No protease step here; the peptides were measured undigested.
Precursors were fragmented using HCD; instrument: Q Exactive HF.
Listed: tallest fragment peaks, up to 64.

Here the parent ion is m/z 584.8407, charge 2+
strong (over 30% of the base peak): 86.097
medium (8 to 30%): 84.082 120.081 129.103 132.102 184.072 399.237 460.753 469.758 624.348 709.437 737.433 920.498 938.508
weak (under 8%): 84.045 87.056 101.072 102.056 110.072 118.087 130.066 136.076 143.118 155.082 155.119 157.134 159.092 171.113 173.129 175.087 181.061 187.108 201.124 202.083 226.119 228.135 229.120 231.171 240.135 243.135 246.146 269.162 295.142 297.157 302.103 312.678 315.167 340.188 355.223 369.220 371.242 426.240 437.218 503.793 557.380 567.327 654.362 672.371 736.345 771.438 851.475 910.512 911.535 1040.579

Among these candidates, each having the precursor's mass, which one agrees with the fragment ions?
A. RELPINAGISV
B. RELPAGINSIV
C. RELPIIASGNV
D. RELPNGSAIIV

(B)
Count of matched b and y ions: 4 for A, 12 for B, 2 for C and 5 for D.

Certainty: confident, 99%
Peak annotations:
- imm. E-18, 84.045
- imm. L/I, 86.097
- imm. N, 87.056
- imm. E, 102.056
- y(1), 118.087
- int(GI-28), 143.118
- int(GI), 171.113
- int(SI-28), 173.129
- int(NS-18), 184.072
- int(SI), 201.124
- int(NS), 202.083
- int(PAG), 226.119
- int(IN), 228.135
- y(2), 231.171
- int(EL), 243.135
- int(INS-18), 297.157
- b(6)^2+, 312.678
- int(INS), 315.167
- int(ELP), 340.188
- b(7)^2+, 369.220
- a(3), 371.242
- b(3), 399.237
- b(8)^2+, 426.240
- b(9)-18^2+, 460.753
- b(9)^2+, 469.758
- b(5), 567.327
- b(6), 624.348
- a(7), 709.437
- b(7), 737.433
- b(8), 851.475
- a(9), 910.512
- b(9)-18, 920.498
- b(9), 938.508